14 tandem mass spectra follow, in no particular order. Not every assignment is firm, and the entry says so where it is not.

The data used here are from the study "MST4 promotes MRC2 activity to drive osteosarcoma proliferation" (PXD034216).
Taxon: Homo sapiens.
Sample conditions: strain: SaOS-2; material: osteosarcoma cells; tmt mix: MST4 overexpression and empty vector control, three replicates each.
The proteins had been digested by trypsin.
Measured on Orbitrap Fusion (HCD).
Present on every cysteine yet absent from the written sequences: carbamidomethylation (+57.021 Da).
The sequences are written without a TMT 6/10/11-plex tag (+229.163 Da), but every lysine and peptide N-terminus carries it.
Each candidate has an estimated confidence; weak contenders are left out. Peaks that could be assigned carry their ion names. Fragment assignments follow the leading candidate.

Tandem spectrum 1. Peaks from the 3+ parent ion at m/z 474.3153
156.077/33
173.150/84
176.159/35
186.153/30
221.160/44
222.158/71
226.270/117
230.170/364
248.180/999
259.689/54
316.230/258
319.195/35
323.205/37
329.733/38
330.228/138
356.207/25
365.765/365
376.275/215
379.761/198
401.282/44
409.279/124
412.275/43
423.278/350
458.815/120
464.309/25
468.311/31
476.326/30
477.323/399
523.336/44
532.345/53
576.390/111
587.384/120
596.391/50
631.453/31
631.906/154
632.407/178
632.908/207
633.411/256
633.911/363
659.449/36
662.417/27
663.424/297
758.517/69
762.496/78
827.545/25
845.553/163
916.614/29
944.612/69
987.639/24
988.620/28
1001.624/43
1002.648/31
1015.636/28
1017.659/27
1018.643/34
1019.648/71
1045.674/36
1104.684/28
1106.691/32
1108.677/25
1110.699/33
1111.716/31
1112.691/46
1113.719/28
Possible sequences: unknown

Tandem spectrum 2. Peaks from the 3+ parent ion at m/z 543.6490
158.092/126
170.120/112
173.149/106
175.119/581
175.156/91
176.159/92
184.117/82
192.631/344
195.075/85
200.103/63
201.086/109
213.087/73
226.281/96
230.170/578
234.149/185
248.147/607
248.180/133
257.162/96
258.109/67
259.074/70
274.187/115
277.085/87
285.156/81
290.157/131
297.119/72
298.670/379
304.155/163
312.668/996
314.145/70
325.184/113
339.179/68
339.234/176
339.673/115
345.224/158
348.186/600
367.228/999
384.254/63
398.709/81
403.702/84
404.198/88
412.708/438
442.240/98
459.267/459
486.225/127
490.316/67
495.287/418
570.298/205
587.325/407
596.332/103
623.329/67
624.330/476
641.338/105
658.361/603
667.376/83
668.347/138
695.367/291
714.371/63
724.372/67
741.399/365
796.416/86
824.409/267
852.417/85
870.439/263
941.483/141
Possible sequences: no confident match

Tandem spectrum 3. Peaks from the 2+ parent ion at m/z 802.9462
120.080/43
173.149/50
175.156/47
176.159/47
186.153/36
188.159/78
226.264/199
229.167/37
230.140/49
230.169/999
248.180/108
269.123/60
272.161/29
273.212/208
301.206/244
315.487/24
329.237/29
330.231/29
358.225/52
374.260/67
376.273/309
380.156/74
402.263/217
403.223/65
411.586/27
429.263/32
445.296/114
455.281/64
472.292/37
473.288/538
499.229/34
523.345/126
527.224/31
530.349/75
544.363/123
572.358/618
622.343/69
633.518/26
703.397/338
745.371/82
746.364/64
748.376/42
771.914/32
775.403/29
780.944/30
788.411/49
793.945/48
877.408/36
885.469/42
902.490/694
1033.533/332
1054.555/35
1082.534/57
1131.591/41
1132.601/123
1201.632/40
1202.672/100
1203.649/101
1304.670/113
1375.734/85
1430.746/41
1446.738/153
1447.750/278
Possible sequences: unidentified

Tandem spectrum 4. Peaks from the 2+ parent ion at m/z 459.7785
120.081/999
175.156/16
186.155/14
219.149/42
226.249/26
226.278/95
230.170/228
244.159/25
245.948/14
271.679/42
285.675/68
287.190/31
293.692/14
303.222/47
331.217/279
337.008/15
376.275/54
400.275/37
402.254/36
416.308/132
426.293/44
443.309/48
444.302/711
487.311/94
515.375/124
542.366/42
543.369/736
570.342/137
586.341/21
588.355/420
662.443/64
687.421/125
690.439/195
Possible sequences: no reliable match

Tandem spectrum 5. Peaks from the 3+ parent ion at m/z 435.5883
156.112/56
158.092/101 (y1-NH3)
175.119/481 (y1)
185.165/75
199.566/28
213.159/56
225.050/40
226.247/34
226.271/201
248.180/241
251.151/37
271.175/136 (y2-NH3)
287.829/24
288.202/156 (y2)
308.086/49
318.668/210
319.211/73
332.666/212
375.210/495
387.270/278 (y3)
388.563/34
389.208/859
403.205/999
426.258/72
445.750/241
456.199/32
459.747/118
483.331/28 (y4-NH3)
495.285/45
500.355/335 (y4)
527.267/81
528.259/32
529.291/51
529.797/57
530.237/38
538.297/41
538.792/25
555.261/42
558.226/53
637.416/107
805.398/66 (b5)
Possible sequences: {"M[+15.9949]NNISIVLR": "weak"}

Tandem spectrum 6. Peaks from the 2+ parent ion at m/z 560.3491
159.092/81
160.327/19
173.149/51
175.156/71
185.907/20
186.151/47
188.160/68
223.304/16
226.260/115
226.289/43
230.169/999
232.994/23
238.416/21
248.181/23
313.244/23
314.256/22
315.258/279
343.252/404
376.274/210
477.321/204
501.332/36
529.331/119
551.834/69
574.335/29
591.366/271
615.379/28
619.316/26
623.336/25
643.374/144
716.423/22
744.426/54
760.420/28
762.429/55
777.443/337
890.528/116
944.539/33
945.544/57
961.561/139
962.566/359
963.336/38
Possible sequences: no reliable match

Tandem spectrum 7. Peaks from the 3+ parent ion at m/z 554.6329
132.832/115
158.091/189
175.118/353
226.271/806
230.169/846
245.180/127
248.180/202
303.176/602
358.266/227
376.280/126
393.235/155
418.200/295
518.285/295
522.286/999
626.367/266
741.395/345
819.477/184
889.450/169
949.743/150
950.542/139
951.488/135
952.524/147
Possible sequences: unidentified

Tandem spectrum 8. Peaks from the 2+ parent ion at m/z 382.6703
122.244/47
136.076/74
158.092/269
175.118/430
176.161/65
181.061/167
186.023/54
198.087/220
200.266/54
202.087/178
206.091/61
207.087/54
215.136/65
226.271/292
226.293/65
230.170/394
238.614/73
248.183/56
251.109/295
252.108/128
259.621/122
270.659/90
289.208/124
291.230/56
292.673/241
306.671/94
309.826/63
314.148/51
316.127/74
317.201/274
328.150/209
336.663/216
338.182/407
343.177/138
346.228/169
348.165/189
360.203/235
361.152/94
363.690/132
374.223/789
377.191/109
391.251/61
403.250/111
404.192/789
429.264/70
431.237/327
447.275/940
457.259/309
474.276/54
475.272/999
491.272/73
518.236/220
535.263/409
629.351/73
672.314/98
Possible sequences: unknown

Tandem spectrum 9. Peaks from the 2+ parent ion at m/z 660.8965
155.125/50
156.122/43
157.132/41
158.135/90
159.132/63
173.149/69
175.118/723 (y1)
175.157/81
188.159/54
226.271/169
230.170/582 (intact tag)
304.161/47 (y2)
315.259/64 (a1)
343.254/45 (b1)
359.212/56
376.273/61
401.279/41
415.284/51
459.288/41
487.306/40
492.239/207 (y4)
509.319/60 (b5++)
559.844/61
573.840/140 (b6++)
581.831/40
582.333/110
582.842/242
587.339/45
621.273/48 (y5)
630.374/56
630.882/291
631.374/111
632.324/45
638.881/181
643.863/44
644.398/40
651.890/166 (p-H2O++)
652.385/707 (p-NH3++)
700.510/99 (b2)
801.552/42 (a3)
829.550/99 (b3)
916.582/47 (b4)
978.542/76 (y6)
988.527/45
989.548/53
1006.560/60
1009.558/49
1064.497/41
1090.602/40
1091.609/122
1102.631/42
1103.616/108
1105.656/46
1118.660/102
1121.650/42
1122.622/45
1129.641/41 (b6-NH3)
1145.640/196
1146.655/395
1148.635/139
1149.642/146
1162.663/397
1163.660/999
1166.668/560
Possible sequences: {"LKESTER": "moderate"}

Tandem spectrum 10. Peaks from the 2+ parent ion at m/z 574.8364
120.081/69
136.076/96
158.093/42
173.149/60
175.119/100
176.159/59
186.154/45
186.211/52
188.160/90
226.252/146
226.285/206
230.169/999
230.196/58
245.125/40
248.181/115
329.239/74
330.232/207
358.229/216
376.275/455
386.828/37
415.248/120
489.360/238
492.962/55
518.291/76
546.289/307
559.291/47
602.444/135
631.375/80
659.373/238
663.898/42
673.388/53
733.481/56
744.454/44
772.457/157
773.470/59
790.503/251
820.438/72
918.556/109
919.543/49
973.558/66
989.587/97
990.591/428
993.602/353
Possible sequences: no confident match

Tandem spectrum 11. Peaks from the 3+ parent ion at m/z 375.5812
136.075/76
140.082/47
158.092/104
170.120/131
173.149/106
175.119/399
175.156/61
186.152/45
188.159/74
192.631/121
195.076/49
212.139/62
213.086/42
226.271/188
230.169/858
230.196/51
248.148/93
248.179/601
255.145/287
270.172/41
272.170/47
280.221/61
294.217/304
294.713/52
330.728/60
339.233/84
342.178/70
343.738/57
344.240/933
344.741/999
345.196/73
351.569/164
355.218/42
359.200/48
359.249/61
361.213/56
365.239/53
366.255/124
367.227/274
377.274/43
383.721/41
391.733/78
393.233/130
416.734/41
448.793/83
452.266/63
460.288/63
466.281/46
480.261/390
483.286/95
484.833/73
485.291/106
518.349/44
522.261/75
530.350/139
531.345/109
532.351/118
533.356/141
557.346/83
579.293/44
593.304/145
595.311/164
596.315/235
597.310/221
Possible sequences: not identified

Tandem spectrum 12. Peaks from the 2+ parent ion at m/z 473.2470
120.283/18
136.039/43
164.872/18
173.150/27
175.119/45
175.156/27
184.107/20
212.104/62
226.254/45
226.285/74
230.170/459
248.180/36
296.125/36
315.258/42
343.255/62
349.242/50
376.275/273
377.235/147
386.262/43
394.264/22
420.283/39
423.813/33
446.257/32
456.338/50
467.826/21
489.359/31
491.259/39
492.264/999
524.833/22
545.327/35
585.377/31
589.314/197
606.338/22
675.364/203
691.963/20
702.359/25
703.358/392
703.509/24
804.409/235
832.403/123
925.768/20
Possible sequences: not identified

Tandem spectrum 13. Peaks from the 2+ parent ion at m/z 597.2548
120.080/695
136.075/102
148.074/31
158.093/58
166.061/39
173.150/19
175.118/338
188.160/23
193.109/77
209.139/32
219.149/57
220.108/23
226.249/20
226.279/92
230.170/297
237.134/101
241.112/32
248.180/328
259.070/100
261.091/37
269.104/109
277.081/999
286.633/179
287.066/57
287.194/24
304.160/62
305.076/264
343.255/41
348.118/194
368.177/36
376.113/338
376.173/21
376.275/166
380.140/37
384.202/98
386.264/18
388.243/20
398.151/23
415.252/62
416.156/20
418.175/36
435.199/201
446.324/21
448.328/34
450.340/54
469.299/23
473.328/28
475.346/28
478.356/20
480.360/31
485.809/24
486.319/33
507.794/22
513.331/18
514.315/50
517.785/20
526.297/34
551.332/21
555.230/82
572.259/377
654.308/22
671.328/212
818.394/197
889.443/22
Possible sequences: no confident match

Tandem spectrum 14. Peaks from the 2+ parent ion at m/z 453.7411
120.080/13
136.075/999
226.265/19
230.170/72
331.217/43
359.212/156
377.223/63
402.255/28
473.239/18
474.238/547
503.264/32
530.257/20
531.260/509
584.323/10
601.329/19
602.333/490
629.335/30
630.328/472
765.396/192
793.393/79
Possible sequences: no confident match